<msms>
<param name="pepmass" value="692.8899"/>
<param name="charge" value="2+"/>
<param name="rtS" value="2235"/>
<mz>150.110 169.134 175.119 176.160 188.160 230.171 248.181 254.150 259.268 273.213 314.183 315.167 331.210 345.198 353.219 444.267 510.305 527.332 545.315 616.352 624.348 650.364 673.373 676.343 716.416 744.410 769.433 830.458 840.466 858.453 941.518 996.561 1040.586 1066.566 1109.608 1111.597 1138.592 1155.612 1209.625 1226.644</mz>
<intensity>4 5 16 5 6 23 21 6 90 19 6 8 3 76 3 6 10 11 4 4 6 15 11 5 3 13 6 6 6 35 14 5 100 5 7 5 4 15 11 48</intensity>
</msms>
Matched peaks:
y1 +R 175.12
y3 +GV 331.21
y5 +PV 527.33
y8 +GAN 769.43
y9 +A 840.47
y10 +T 941.52
y11 +V 1040.59
b1 +(+229.16)-N(+0.98) 345.20
b2 +V 444.27
b3 +T 545.32
b4 +A 616.35
b5 +G 673.37
b6 +A 744.41
b7 +N 858.45
b10 +PVG 1111.60
y3-17 314.18
y5-17 510.31
y6-17 624.35
a6 716.42
a7 830.46
int PVG 254.15
int PVGV 353.22
cleaved tag 230.17
Possible identities: {"(+229.16)-N(+0.98)VTAGANPVGVR": 0.99}
Modifications: a TMT 6/10/11-plex tag on the N-terminus and deamidation on N1
Molecular formula: C56[13C]4H102N17[15N]O19
Precursor error: -1.5 ppm
Intensity explained: 58%
Bond coverage: 10 of 11
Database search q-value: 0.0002
Stretches of unproven order: P8-V9

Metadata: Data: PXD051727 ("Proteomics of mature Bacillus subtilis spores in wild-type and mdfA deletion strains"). Derived from Bacillus subtilis PY79. Recorded for this sample: strain: PY79; material: mature spores; extract: high pH reversed-phase peptide fraction; fraction: 3. The sample was digested using trypsin. Instrument: Orbitrap Fusion.